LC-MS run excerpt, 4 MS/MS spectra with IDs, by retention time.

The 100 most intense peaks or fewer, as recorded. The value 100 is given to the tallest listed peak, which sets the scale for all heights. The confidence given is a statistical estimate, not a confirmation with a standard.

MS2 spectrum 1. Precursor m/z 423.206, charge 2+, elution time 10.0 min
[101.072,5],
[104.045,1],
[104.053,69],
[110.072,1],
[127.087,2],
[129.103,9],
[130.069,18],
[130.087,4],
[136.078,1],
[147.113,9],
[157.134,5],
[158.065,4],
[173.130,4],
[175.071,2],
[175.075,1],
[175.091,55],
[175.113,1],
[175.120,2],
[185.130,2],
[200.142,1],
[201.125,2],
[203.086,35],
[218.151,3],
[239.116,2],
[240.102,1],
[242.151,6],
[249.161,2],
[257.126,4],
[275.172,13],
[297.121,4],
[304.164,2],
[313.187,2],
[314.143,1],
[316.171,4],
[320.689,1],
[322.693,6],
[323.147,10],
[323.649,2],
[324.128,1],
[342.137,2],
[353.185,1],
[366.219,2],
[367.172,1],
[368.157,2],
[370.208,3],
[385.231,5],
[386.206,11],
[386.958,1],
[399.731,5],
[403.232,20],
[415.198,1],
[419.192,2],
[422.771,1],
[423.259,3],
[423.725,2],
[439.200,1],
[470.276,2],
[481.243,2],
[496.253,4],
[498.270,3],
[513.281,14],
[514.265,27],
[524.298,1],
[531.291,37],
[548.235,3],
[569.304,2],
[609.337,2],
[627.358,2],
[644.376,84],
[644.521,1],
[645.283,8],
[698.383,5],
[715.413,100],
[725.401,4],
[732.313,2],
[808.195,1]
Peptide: LSPEDER (90%)
Modifications: none; Explained intensity: 6%; Bonds covered: 6 of 6; Observed mass: 844.397 Da
Matched peaks: 323.147 y5++, 645.283 y5, 173.130 a2, 548.235 y4, 304.164 y2, 419.192 y3, 323.649 y5++ isotope, 175.120 y1, 201.125 b2, 732.313 y6, 314.143 y5-H2O++
Probably mixed in: MAIQQGAK (2+, m/z 423.73): 147.113 y1, 203.086 b2, 218.151 y2, 275.172 y3, 316.171 b3, 403.232 y4, 531.291 y5, 644.376 y6, 715.413 y7

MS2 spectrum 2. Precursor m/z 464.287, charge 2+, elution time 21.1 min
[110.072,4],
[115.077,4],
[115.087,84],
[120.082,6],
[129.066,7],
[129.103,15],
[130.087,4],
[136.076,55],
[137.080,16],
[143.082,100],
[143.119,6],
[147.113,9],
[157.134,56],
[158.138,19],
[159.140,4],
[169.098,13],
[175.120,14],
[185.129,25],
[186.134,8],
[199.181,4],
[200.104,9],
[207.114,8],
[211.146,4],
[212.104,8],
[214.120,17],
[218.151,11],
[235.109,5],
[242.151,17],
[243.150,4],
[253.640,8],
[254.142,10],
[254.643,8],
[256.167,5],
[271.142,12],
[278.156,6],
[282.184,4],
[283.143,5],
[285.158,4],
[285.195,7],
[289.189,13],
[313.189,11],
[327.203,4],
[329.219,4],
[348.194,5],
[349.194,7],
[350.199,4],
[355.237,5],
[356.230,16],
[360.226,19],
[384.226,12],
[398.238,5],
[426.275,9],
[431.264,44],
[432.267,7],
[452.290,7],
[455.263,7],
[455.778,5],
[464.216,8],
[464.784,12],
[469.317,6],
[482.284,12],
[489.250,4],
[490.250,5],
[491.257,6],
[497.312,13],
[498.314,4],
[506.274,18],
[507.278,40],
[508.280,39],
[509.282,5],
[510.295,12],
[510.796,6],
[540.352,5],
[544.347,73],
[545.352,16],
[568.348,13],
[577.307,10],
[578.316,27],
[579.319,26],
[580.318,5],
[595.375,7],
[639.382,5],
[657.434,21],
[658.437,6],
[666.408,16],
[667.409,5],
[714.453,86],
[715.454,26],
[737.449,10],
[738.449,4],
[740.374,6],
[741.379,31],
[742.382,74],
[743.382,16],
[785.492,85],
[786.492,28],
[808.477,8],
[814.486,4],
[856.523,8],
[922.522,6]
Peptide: AAAGLLAAAAK (99%)
Modifications: none; Explained intensity: 51%; Bonds covered: 10 of 10; Observed mass: 926.559 Da
Matched peaks: 143.082 b2, 714.453 y8, 785.492 y9, 115.087 a2, 544.347 y6, 431.264 y5, 786.492 y9 isotope, 715.454 y8 isotope, 657.434 y7, 360.226 y4, 214.120 b3, 356.230 a5, 545.352 y6 isotope, 129.103 y1-H2O, 568.348 b7, 497.312 b6, 289.189 y3, 271.142 b4, 384.226 b5, 313.189 int AAGL, 218.151 y2, 147.113 y1, 200.104 int AAG, 856.523 y10, 129.066 int AG, 432.267 y5 isotope, 469.317 a6, 658.437 y7 isotope, 455.778 p-NH3++, 639.382 b8, 256.167 int LAA, 540.352 a7, 355.237 int AGLL, 285.158 int AAAA, 327.203 int LAAA, 498.314 b6 isotope, 130.087 y1-NH3, 329.219 y7++
Probably mixed in: LAGEPNAAAIGHLR (3+, m/z 463.93): 175.120 y1, 185.129 b2, 242.151 b3, 482.284 y4, 595.375 y5, 666.408 y6, 737.449 y7, 922.522 y9

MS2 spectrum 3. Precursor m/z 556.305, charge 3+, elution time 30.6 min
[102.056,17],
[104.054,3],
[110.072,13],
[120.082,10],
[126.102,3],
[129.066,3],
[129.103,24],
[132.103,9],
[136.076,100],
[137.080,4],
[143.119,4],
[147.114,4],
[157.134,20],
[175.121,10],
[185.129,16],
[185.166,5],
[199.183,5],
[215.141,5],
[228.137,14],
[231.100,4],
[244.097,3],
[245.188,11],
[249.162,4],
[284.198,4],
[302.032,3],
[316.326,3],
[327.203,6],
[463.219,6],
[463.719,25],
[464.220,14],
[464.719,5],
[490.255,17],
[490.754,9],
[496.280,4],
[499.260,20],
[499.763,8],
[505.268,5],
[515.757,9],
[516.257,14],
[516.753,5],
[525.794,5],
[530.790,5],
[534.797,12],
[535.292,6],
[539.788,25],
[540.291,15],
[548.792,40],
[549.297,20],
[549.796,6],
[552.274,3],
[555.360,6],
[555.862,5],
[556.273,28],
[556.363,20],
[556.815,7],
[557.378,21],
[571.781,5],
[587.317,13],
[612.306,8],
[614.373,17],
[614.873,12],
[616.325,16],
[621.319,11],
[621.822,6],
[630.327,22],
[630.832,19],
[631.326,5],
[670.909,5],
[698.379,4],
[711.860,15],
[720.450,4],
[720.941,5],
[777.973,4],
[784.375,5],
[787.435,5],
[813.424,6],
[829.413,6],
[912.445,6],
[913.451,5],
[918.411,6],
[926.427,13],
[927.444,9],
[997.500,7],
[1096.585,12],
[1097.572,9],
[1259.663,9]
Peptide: RKPDAGTSPSVYYIL (90%)
Modifications: none; Explained intensity: 42%; Bonds covered: 6 of 14; Observed mass: 1665.893 Da
Matched peaks: 136.076 imm. Y, 548.792 b11++, 539.788 b11-H2O++, 630.327 b12++, 499.260 b10++, 549.297 b11++ isotope, 630.832 b12++ isotope, 490.255 b10-H2O++, 540.291 b11-H2O++ isotope, 711.860 b13++, 1096.585 b11, 621.319 b12-H2O++, 245.188 y2, 490.754 b10-H2O++ isotope, 132.103 y1, 1259.663 b12, 499.763 b10++ isotope, 997.500 b10, 549.796 b11++ 2nd isotope, 621.822 b12-H2O++ isotope, 813.424 b8, 137.080 imm. Y isotope, 129.066 int AG, 244.097 int DAG

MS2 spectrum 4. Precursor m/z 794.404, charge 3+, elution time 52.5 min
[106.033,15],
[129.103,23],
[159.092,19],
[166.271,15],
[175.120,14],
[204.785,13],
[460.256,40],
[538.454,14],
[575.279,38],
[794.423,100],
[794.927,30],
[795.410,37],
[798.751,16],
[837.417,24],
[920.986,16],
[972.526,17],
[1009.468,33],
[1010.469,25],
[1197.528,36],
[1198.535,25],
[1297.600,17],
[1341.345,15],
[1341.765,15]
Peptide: LFKPWNWIVGMGDYVDGIDR (90%)
Modifications: none; Explained intensity: 46%; Bonds covered: 7 of 19; Observed mass: 2380.190 Da
Matched peaks: 460.256 y4, 575.279 y5, 1197.528 y11, 1009.468 y9, 1198.535 y11 isotope, 1010.469 y9 isotope, 837.417 y7, 159.092 imm. W, 972.526 b7, 175.120 y1

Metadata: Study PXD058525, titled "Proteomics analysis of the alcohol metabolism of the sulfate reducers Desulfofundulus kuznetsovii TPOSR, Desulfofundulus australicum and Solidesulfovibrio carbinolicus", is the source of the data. The sample: material: cells; genotype: wild type; treatment: electron donor: methanol; dose: 20 mM; medium: sulfate basal medium with cobalt and vitamin B12; time: mid-exponential phase. Proteolysis: trypsin. The peptide ions were fragmented by HCD; the mass spectrometer was Orbitrap Exploris 480.